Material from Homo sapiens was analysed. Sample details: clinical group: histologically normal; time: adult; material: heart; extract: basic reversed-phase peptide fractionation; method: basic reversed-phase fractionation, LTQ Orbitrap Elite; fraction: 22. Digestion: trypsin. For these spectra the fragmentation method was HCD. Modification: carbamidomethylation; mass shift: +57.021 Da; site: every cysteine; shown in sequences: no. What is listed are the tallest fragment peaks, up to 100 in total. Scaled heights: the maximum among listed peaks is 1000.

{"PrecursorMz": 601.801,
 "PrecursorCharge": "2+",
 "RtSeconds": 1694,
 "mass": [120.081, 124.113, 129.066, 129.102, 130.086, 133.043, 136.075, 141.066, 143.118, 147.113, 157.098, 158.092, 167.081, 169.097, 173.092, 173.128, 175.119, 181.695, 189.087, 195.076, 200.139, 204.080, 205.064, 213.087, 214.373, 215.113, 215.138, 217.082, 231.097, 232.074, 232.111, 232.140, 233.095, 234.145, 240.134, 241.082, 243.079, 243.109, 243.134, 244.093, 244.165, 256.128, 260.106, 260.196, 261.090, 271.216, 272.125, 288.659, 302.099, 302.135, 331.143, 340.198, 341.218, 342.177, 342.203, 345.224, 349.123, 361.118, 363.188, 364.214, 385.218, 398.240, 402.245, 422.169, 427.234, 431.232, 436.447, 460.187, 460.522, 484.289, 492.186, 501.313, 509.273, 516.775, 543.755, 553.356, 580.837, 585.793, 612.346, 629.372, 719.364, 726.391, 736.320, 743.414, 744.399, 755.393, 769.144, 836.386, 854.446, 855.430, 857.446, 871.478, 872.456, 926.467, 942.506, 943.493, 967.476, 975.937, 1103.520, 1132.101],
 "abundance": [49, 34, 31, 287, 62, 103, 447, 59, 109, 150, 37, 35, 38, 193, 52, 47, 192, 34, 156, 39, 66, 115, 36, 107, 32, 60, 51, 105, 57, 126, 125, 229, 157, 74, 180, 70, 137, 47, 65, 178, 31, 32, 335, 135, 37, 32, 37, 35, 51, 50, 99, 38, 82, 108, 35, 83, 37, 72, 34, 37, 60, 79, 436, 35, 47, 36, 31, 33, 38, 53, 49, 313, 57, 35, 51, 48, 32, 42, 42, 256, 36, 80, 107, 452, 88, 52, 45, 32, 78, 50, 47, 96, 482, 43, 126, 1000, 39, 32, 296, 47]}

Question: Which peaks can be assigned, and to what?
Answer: y9 = 943.493, y8 = 872.456, y7 = 743.414, y4 = 402.245, b2 = 260.106, y5 = 501.313, y10 = 1103.520, VG-CO internal = 129.102, y6 = 629.372, y2 = 232.140, y1 = 175.119, Q[Deamidated]N internal = 244.093, CA internal = 232.074, a2 = 232.111, CA-CO internal = 204.080, NQV internal = 342.177, imm(C(cam)) = 133.043, b3 = 331.143, y3 = 345.224, y7-NH3 = 726.391, QVGI internal = 398.240, CAQ[Deamidated] internal = 361.118, y4-NH3 = 385.218, y2-NH3 = 215.113, y5-NH3 = 484.289, y10-NH3++ = 543.755, y8-NH3 = 855.430, NQ internal = 243.109, y9-NH3 = 926.467, y6-NH3 = 612.346, VG internal = 157.098, y1-NH3 = 158.092, b4 = 460.187

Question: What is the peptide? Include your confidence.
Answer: VCAQ[Deamidated]NQVGIGR
ID confidence: secure, 98%
Close rivals: none

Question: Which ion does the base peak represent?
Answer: Ion y9 is the peak at m/z 943.493: the last 9 residues (AQNQVGIGR), charge 1+.

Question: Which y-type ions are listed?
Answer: y1, y2, y3, y4, y5, y6, y7, y8, y9 and y10.

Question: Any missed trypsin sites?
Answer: None present.

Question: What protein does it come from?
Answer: Titin (TTN, Q8WZ42), residues 19504 to 19514.